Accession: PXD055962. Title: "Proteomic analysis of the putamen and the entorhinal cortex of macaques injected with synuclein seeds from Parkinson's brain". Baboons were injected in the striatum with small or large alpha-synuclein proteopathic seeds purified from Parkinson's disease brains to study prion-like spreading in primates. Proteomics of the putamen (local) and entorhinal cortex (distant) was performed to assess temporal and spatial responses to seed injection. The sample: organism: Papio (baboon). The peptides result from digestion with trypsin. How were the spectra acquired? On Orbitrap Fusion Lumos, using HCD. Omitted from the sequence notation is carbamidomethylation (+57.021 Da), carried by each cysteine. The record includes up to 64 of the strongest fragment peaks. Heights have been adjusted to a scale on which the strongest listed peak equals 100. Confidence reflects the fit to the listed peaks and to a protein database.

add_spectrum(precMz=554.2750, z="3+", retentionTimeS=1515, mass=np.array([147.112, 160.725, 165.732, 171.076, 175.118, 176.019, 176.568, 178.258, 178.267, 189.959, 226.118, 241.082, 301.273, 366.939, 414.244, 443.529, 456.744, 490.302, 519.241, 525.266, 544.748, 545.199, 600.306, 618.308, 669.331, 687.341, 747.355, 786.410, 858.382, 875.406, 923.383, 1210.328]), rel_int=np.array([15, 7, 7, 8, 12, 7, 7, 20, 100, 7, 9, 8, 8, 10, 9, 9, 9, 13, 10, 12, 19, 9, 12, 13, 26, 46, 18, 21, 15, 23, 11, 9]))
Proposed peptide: RGTVEGSVQEVQEDK, probability 99%
Modifications: none
Precursor mass error: -1.9 ppm
Intensity explained: 41%
Backbone bonds with an ion: 8 of 14
Protein match: PHD finger protein 24 (PHF24, A0A096P197)
Residues whose order the peaks leave open: R1-V4, E5-G6, Q12-D14
Ion assignments:
b7 687.341
b7-H2O 669.331
y7 875.406
b8 786.410
y6 747.355
y1 147.112
y7-NH3 858.382
y5 618.308
b6 600.306
y4 519.241
b4 414.244